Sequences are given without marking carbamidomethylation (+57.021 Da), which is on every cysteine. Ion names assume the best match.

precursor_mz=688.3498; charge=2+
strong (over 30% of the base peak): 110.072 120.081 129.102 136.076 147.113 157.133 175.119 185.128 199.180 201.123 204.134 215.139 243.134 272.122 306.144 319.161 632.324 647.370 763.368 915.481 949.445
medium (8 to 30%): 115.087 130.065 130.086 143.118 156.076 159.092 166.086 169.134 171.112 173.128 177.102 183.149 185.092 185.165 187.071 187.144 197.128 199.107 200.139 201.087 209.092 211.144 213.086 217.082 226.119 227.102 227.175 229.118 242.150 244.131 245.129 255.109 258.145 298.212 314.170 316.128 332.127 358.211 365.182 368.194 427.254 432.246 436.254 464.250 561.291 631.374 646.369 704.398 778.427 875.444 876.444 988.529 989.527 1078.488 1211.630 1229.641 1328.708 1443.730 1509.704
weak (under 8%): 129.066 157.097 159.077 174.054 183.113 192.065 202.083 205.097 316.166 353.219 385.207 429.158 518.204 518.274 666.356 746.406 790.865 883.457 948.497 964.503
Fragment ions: 129.102 (y1-H2O); 130.086 (y1-NH3); 147.113 (y1); 157.133 (a2); 159.092 (W immonium); 185.128 (b2); 204.134 (y2); 298.212 (b3); 314.170 (internal AEI); 319.161 (y3); 332.127 (internal MAE); 427.254 (b4); 432.246 (y4); 518.204 (internal EWMA); 561.291 (y5); 632.324 (y6); 763.368 (y7); 949.445 (y8); 1078.488 (y9)
Putative IDs:
1. ALIEWMAEIDGK (99%)
Modifications: none
Elemental formula: C62H98N14O19S
Calculated mass: 1374.6853 Da
Explained intensity: 29%
Cleavages seen: 10 of 11
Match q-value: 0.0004
Measured neutral mass: 1374.685 Da
Residues whose order the peaks leave open: A1-L2

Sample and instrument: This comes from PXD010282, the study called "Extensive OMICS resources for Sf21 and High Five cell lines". The study's record names Spodoptera frugiperda and Trichoplusia ni. Sample conditions: strain: Sf21; material: cells; extract: tryptic peptides, high pH reversed-phase prefractionated; method: MaxQuant Andromeda peak list, HCD FTMS. Enzyme used for proteolysis: trypsin. The software merged each recognised isotope cluster into one peak at charge 1.